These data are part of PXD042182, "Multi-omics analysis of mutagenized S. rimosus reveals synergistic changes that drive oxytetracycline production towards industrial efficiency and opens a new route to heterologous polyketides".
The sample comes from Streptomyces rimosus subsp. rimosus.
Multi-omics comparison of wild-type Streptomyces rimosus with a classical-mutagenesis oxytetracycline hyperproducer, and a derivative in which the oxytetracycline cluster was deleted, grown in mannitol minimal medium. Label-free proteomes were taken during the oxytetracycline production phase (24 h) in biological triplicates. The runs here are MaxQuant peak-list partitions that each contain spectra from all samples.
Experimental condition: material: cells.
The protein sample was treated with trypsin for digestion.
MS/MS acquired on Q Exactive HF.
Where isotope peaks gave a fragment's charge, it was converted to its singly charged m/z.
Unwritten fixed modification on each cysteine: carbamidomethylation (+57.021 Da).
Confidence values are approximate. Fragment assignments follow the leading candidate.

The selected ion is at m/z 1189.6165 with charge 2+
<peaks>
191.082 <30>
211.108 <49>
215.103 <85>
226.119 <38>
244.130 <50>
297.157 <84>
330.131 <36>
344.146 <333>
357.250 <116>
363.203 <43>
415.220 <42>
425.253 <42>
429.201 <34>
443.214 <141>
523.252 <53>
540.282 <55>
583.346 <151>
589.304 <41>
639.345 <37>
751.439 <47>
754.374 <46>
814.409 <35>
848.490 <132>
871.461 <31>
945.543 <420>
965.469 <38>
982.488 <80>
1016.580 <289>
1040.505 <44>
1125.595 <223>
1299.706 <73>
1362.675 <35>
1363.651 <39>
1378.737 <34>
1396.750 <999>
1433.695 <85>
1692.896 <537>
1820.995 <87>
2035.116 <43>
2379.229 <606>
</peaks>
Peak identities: 357.25 is y3, 583.35 is y5, 751.44 is y7, 848.49 is y8, 945.54 is y9, 1016.58 is y10, 1299.71 is y13, 1396.75 is y14, 1692.90 is y17, 1821.00 is y18, 344.15 is b3, 443.21 is b4, 982.49 is b9, 1433.70 is b14, 814.41 is b16(2+), 1378.74 is y14-H2O, 211.11 is b2-H2O, 965.47 is b9-NH3, 415.22 is a4, 215.10 is int VD, 226.12 is int QP, 244.13 is int DK, 297.16 is int PAQ, 330.13 is int DVD, 363.20 is int APPP, 425.25 is int KPAQ, 429.20 is int VDVD, 589.30 is int PPPAPE
Top hit: [Acetyl]-SVDVDKPAQPPADAPPPAPEPIK, almost certain
Elemental formula: C107H168N26O35 | Intensity explained: 77% | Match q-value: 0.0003 | From protein: Histidine/lysine/arginine/ornithine transport system permease protein HisM (yecS1, A0ABY3Z0F0) | Residues: 2-24 | Neutral mass: 2377.218 Da | Order not fixed by the main ion series: S1-D3, P7-Q9, P11-D13, P17-A18, P19-E20, P21-K23